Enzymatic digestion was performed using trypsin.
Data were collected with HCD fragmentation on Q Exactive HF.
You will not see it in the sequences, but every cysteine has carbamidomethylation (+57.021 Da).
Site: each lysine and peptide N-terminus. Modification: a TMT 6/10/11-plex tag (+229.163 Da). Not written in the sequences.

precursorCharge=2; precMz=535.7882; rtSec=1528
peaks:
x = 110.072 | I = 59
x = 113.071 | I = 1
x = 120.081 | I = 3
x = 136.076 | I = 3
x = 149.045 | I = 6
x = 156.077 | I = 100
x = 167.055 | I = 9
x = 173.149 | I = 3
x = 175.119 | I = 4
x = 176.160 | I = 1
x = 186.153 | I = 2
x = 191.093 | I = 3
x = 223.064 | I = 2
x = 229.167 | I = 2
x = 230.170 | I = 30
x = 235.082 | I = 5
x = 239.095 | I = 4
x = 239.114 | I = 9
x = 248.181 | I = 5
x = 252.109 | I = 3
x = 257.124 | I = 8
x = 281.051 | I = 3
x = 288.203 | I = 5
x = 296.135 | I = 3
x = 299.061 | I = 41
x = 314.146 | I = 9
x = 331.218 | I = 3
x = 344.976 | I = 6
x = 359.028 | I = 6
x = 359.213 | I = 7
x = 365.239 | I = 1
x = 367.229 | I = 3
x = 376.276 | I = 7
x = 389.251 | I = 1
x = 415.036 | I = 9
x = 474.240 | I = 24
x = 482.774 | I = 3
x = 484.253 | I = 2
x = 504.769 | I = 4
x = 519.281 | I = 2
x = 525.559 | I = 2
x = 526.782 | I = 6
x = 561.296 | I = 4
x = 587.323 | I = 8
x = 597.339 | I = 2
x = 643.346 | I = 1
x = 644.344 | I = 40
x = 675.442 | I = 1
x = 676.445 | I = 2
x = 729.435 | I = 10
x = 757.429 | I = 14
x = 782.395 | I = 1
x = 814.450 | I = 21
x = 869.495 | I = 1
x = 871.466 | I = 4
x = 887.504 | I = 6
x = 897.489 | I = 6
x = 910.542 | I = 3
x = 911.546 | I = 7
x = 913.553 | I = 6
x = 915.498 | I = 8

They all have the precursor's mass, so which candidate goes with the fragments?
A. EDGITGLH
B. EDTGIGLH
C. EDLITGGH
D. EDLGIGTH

Option: D; peptide: EDLGIGTH.

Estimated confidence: 99%
Labelled peaks:
immonium H	110.072
y1	156.077
tag ion	230.170
y2-H2O	239.114
y2	257.124
y3-H2O	296.135
y3	314.146
a1	331.218
b1	359.213
b2	474.240
y5	484.253
parent-H2O++	526.782
b3	587.323
y6	597.339
b4	644.344
a5	729.435
b5	757.429
b6	814.450
a7	887.504
b7-H2O	897.489
b7	915.498